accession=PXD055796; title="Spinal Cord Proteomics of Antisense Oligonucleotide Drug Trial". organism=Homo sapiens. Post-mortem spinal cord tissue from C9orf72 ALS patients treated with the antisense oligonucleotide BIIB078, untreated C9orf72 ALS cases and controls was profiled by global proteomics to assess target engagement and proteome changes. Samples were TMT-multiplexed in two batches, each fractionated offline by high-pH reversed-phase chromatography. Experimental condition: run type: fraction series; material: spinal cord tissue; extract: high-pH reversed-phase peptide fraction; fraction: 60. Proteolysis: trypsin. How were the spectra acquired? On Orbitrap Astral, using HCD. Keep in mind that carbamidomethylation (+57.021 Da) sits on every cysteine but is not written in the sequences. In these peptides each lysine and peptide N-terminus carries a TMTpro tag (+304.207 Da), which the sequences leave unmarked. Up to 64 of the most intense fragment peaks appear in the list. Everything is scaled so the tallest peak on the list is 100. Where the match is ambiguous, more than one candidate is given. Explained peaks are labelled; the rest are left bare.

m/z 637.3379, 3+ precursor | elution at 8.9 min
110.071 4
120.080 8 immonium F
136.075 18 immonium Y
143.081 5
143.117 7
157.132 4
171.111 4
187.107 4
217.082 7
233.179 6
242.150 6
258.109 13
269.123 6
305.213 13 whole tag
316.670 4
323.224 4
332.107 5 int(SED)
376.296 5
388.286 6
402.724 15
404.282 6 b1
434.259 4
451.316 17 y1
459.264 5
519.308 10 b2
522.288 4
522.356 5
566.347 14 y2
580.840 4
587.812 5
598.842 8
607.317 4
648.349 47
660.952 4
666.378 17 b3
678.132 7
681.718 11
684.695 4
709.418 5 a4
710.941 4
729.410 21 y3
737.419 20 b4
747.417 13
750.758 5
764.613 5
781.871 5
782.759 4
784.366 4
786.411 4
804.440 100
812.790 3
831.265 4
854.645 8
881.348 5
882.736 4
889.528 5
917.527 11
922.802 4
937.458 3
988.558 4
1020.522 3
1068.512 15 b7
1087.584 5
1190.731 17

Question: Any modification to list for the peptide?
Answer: The answer is no.

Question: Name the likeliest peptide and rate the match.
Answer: VDFASEDIYDK [near certain]

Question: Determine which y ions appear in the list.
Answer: y1, y2 and y3.

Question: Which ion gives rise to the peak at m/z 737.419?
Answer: m/z 737.419 = b4; the first 4 residues (VDFA), charge 1+.

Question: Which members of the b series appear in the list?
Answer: b1, b2, b3, b4 and b7.

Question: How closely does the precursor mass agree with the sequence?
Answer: The theoretical value, m/z 637.3395, yields a relative error of -2.5 ppm.